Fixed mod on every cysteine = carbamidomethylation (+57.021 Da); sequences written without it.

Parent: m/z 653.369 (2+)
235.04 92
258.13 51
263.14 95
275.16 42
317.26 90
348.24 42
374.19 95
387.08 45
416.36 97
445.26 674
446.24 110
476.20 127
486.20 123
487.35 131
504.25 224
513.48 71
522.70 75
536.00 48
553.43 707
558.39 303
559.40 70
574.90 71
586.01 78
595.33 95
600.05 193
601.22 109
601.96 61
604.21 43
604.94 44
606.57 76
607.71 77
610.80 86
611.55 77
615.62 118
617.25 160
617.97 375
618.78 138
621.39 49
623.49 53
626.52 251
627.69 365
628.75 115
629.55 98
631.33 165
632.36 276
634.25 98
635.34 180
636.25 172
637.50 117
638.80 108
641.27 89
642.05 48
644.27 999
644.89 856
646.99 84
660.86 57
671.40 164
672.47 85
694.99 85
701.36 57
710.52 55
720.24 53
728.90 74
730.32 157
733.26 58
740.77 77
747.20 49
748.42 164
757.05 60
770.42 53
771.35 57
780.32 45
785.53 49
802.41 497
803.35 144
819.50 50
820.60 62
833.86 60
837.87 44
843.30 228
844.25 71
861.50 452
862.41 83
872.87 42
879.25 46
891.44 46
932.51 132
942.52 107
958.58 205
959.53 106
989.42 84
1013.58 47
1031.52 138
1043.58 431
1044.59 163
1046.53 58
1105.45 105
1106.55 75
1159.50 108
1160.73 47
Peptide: SIM(+15.99)GVMILAVQK 99%
Modifications: oxidation on M3; Molecular formula: C57H104N14O16S2; Neutral mass: 1304.723 Da; Order not shown by the fragments: S1-I2, G4-V5
Identified fragments: y2-NH3 at 258.13; y2 at 275.16; b3 at 348.24; y3 at 374.19; b4-H2O at 387.08; y4 at 445.26; y4 isotope at 446.24; a5 at 476.20; b5-H2O at 486.20; b5 at 504.25; y10++ at 553.43; y5 at 558.39; y5 isotope at 559.40; b6-H2O at 617.25; b6 at 635.34; parent-H2O++ at 644.27; y6 at 671.40; y6 isotope at 672.47; b7-H2O at 730.32; b7 at 748.42; y7-NH3 at 785.53; y7 at 802.41; y7 isotope at 803.35; b8 at 861.50; b8 isotope at 862.41; b9 at 932.51; y9 at 958.58; y9 isotope at 959.53; b10-H2O at 1013.58; b10 at 1031.52; b11 at 1159.50

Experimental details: The origin of the sample is Eubacterium limosum. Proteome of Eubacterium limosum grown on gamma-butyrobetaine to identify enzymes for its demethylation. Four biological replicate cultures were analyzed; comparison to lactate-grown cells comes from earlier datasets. Experimental condition: strain: ATCC 8486; genome: CP019962.1; material: cells; treatment: gamma-butyrobetaine as growth substrate; dose: 50 mM; medium: defined anaerobic low salt medium. Digestion protease: trypsin. The measurements were made on Orbitrap Fusion. Low-resolution MS/MS; allow 0.5 m/z on fragment masses.